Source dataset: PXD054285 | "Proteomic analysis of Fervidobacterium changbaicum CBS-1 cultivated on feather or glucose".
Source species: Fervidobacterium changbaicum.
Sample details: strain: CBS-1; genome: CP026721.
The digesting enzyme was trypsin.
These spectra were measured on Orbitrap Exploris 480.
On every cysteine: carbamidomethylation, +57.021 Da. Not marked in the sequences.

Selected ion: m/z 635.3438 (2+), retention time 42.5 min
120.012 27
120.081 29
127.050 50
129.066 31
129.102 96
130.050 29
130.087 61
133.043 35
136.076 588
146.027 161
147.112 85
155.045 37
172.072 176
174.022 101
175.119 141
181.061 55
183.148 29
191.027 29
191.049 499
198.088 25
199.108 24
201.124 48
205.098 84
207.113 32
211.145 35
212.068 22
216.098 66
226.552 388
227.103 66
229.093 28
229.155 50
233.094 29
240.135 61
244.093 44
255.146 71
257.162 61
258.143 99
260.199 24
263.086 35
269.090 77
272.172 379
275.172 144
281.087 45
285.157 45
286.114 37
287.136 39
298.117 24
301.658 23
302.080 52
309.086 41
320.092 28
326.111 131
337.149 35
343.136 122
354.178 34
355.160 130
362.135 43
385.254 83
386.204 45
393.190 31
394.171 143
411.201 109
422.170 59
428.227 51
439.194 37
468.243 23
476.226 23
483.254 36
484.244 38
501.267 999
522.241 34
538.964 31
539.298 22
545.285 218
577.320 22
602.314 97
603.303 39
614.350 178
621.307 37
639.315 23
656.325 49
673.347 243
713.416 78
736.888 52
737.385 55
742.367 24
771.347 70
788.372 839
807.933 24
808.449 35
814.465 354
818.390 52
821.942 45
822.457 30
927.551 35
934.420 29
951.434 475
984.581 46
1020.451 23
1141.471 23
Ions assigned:
- 147.112: y1
- 275.172: y2
- 501.267: y4
- 614.350: y5
- 713.416: y6
- 814.465: y7
- 927.551: y8
- 984.581: y9
- 172.072: b2
- 286.114: b3
- 343.136: b4
- 129.102: y1-18
- 130.087: y1-17
- 257.162: y2-18
- 258.143: y2-17
- 386.204: y3-18
- 483.254: y4-18
- 484.244: y4-17
- 155.045: b2-17
- 269.090: b3-17
- 326.111: b4-17
- 439.194: b5-17
- 639.315: b7-17
- 285.157: internal NGI
- 337.149: internal PEQ-18
- 355.160: internal PEQ
- 468.243: internal IPEQ
Top hit: GNNGITVIPEQK (firm, 99%)
Formula: C54H92N16O19
Monoisotopic mass: 1268.6725 Da
Precursor error: +0.5 ppm
Bonds covered: 9 of 11
Organism: Fervidobacterium changbaicum
Order not fixed by the main ion series: G1-N2, P9-E10